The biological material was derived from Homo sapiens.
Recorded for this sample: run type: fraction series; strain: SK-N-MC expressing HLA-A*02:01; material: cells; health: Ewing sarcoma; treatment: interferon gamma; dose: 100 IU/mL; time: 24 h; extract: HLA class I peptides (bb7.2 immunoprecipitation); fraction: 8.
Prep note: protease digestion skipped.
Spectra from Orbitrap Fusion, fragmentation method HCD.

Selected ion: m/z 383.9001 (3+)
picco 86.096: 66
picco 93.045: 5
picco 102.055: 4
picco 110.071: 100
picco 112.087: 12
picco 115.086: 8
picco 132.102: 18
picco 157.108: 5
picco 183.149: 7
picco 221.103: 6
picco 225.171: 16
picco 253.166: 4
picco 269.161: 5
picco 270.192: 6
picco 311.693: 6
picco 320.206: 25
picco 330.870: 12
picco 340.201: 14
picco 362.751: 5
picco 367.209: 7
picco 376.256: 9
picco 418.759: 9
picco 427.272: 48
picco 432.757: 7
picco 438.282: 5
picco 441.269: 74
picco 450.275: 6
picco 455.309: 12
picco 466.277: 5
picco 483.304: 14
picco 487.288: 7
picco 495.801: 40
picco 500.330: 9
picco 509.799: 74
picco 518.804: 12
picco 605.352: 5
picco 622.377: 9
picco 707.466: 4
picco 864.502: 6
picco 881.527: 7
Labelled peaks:
y1 +I 132.10
y2 +H 269.16
b2 +RI 270.19
b4 +NV 483.30
b5^2 +R 320.21
b7 +IE 881.53
b7^2 441.27
b8^2 +H 509.80
b2-17 253.17
b3-17 367.21
b4-17 466.28
b5-17 622.38
b5-17^2 311.69
b7-17 864.50
b7-17^2 432.76
a4 455.31
Imm-L/I 86.10
Imm-E 102.06
Imm-H 110.07
Imm-R-17 112.09
Possible peptides:
1. RINVRIEHI: 0.99
Mods: none | Formula: C50H88N18O13 | Bond coverage: 5 of 8 | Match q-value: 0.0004 | Protein's organism: Homo sapiens | Residues the ladder does not order: R1-I2, N3-V4, I6-E7